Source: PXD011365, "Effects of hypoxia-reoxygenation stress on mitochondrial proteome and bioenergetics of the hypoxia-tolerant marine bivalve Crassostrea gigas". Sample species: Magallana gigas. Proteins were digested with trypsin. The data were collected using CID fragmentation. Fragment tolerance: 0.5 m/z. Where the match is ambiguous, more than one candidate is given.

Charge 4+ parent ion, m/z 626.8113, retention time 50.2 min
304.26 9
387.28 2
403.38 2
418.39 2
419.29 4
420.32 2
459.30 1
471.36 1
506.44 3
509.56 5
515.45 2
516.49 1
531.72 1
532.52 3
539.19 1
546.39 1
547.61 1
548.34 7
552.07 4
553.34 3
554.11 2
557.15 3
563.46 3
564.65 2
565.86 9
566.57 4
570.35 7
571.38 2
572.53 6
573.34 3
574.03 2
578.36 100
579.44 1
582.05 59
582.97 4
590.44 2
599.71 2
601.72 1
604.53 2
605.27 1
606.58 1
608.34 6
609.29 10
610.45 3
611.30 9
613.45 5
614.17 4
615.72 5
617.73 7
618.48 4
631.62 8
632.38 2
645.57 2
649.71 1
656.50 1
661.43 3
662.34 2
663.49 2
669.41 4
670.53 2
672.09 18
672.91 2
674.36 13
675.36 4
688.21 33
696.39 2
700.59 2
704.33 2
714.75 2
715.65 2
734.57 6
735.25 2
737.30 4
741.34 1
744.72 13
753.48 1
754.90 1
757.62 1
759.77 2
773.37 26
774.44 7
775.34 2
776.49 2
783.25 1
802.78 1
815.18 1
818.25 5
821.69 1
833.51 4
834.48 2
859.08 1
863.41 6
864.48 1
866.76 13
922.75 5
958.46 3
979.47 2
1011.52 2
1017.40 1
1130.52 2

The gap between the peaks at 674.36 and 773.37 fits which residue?
Delta = 99.01; match: valine (V) (residue mass 99.07).

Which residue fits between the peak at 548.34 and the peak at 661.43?
Measured gap 113.09 versus residue mass 113.08: a match to leucine or isoleucine (L/I).

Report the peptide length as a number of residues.
22 residues long.

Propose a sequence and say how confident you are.
VKDTDDVPM[Oxidation]ILVGNKSDLEDER [very high, 99%]

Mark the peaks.
578.36 = y15^3+ | 582.05 = y10^2+ | 688.21 = y12^2+ | 773.37 = b7 | 672.09 = b12^2+ | 744.72 = y13^2+ | 674.36 = b6 | 866.76 = y15^2+ | 565.86 = b10^2+ | 304.26 = y2 | 611.30 = y16^3+ | 774.44 = b7 isotope | 548.34 = y4 | 863.41 = y7 | 675.36 = b6 isotope | 419.29 = y3 | 661.43 = y5 | 553.34 = y9^2+ | 776.49 = y6 | 700.59 = b13^2+ | 864.48 = y7 isotope

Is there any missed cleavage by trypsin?
Yes, 2; the enzyme did not cut after K2 and K15.